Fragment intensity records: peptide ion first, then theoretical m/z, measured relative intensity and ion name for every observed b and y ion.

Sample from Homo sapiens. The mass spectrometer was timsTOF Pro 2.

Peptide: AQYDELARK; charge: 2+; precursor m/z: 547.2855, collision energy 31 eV
374.25 / 53 y3
478.19 / 34 b4
487.34 / 75 y4
607.24 / 38 b5
616.38 / 32 y5
731.40 / 100 y6
894.47 / 68 y7
947.46 / 36 b8

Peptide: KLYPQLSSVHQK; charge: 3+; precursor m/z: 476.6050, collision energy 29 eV
412.23 / 56 y3
502.30 / 47 b4
511.30 / 80 y4
512.28 / 100 y9^2+
598.33 / 55 y5
630.36 / 49 b5
685.36 / 66 y6
743.45 / 52 b6
798.45 / 53 y7
830.48 / 21 b7
926.51 / 54 y8
1023.56 / 8 y9

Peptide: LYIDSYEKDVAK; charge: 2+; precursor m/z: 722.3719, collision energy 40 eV
277.15 / 86 b2
317.22 / 56 y3
432.25 / 76 y4
505.27 / 56 b4
560.34 / 7 y5
689.38 / 39 y6
852.45 / 50 y7
939.48 / 43 y8
1054.51 / 100 y9
1127.53 / 37 b9
1167.59 / 58 y10
1226.59 / 49 b10
1297.63 / 36 b11

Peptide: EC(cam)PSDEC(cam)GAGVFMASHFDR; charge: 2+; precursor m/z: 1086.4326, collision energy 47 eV
437.21 / 100 y3
574.27 / 61 y4
589.19 / 63 b5
661.31 / 28 y5
718.23 / 58 b6
732.34 / 59 y6
863.38 / 36 y7
878.27 / 44 b7
935.29 / 36 b8
1006.32 / 68 b9
1010.45 / 6 y8
1162.41 / 39 b11
1166.54 / 6 y10
1237.58 / 67 y11
1294.60 / 47 y12
1309.48 / 26 b12
1454.63 / 18 y13

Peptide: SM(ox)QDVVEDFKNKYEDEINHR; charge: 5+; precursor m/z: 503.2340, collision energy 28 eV
270.16 / 60 y4^2+
312.18 / 54 y2
363.13 / 35 b3
426.22 / 36 y3
478.16 / 10 b4
538.24 / 5 y8^2+
539.30 / 28 y4
577.23 / 28 b5
602.29 / 41 y9^2+
659.31 / 53 y10^2+
668.35 / 57 y5
676.30 / 19 b6
723.36 / 51 y11^2+
783.37 / 21 y6
854.41 / 100 y13^2+
912.42 / 41 y7
918.93 / 46 y14^2+
968.46 / 59 y15^2+
1075.48 / 12 y8
1075.51 / 23 y17^2+

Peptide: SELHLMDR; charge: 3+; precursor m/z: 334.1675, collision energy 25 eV
392.71 / 72 y6^2+
421.19 / 42 y3
534.27 / 100 y4
671.33 / 70 y5
784.41 / 30 y6

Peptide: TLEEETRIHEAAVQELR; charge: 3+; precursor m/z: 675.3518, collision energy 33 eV
344.18 / 31 b3
486.75 / 59 b8^2+
526.78 / 37 y9^2+
545.30 / 33 y4
555.28 / 72 b9^2+
583.32 / 47 y10^2+
619.80 / 50 b10^2+
644.37 / 25 y5
655.32 / 100 b11^2+
661.37 / 31 y11^2+
690.84 / 21 b12^2+
711.89 / 44 y12^2+
715.41 / 23 y6
776.42 / 41 y13^2+
786.45 / 76 y7
840.94 / 44 y14^2+
905.46 / 46 y15^2+
915.49 / 32 y8
962.00 / 24 y16^2+
972.50 / 36 b8
1052.55 / 13 y9
1109.56 / 31 b9

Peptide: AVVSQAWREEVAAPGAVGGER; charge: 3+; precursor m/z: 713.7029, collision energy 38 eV
270.18 / 38 b3
304.16 / 24 y2
371.70 / 100 y8^2+
407.21 / 4 y9^2+
418.20 / 29 y4
485.27 / 23 b5
514.27 / 58 b9^2+
517.27 / 34 y5
556.31 / 48 b6
578.79 / 38 b10^2+
588.31 / 25 y6
628.33 / 43 b11^2+
645.33 / 55 y7
699.36 / 10 y14^2+
699.36 / 22 b13^2+
742.38 / 63 y8
742.39 / 70 b7
792.40 / 77 y15^2+
813.42 / 34 y9
827.92 / 50 y16^2+
884.46 / 45 y10
891.95 / 46 y17^2+
898.49 / 19 b8
935.46 / 52 y18^2+
983.53 / 37 y11
985.00 / 28 y19^2+
1027.53 / 18 b9
1034.53 / 66 y20^2+
1112.57 / 26 y12
1156.57 / 20 b10
1241.61 / 30 y13
1255.64 / 35 b11
1326.68 / 10 b12
1397.71 / 16 y14
1397.72 / 34 b13

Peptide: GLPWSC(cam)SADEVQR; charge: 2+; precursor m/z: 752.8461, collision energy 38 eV
268.17 / 9 b3
303.18 / 8 y2
402.25 / 8 y3
454.24 / 9 b4
531.29 / 11 y4
541.28 / 10 b5
646.32 / 17 y5
701.31 / 10 b6
717.35 / 21 y6
788.34 / 8 b7
804.38 / 44 y7
859.38 / 10 b8
964.42 / 36 y8
974.40 / 5 b9
1051.45 / 100 y9
1103.45 / 9 b10
1202.51 / 4 b11
1237.53 / 15 y10
1330.57 / 4 b12
1334.58 / 4 y11

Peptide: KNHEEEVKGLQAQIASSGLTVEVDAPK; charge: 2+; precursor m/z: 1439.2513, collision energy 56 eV
315.20 / 74 y3
529.30 / 56 y5
767.33 / 100 b6
858.46 / 16 y8
994.50 / 9 b8
1164.60 / 32 b10
1273.66 / 61 y13

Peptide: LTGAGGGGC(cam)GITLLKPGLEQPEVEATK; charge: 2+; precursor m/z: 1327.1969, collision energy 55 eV
547.31 / 100 y5
773.40 / 87 y7
901.42 / 70 b11
1200.61 / 17 y11
1297.66 / 98 y12

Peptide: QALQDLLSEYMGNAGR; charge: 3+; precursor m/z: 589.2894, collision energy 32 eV
303.18 / 33 y3
313.19 / 88 b3
384.68 / 69 y7^2+
417.22 / 62 y4
441.25 / 31 b4
474.24 / 45 y5
556.27 / 25 b5
605.28 / 100 y6
663.31 / 57 y12^2+
669.36 / 42 b6
768.35 / 67 y7
782.44 / 18 b7
869.47 / 43 b8
897.39 / 32 y8
984.42 / 74 y9
998.52 / 47 b9
1097.50 / 20 y10
1161.58 / 36 b10

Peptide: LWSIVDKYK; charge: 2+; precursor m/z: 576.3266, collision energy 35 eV
300.17 / 23 b2
310.18 / 31 y2
387.20 / 27 b3
438.27 / 23 y3
553.30 / 40 y4
599.36 / 23 b5
652.37 / 33 y5
714.38 / 24 b6
765.45 / 24 y6
852.48 / 100 y7
1038.56 / 20 y8